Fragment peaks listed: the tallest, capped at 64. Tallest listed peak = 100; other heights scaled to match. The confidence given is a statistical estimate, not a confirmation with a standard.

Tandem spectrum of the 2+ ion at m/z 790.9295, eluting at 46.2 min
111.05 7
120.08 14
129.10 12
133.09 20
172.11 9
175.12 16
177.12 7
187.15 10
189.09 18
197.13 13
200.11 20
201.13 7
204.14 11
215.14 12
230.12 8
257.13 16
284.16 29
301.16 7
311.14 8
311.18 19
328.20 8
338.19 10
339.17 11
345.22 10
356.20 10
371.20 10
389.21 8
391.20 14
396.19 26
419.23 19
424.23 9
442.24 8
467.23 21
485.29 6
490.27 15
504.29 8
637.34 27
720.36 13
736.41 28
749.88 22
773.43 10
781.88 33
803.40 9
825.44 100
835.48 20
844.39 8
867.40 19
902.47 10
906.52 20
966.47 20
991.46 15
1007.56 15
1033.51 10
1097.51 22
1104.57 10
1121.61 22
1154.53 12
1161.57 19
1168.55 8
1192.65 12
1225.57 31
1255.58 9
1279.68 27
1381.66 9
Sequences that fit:
* STISANTAVVFASQGK, 0.99
Molecular formula: C68H113N19O24
Share of listed intensity explained: 32%
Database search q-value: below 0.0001
Protein: Tyrosine-protein kinase CpsD (CKN69_01920, A0A2R7ZYZ3)
Residues: 63-78
Species: Carnobacterium divergens
Observed mass: 1579.844 Da
Residues the ladder does not order: S1-T2, S13-Q14, G15-K16
Assignments: 120.08 -> immonium F | 129.10 -> y1-H2O | 189.09 -> b2 | 204.14 -> y2 | 284.16 -> b3-H2O | 371.20 -> b4-H2O | 389.21 -> b4 | 419.23 -> y4 | 442.24 -> b5-H2O | 490.27 -> y5 | 504.29 -> y10++ | 637.34 -> y6 | 736.41 -> y7 | 835.48 -> y8 | 906.52 -> y9 | 1007.56 -> y10 | 1121.61 -> y11 | 1192.65 -> y12 | 1279.68 -> y13
Apparently also in the isolation window: QAGVGAMVM(+15.99)SEISER/2 at m/z 790.88, with 175.12 -> y1 | 200.11 -> b2 | 257.13 -> b3 | 356.20 -> b4 | 391.20 -> y3 | 720.36 -> y6 | 867.40 -> y7 | 966.47 -> y8 | 1097.51 -> y9 | 1168.55 -> y10 | 1225.57 -> y11 | 1381.66 -> y13

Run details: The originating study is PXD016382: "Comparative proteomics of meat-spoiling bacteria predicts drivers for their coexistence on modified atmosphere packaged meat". Sample conditions: material: bacterial cells; medium: meat simulation medium; time: exponential growth phase. Digest: trypsin. Note that the data were acquired on Q Exactive HF-X with HCD fragmentation.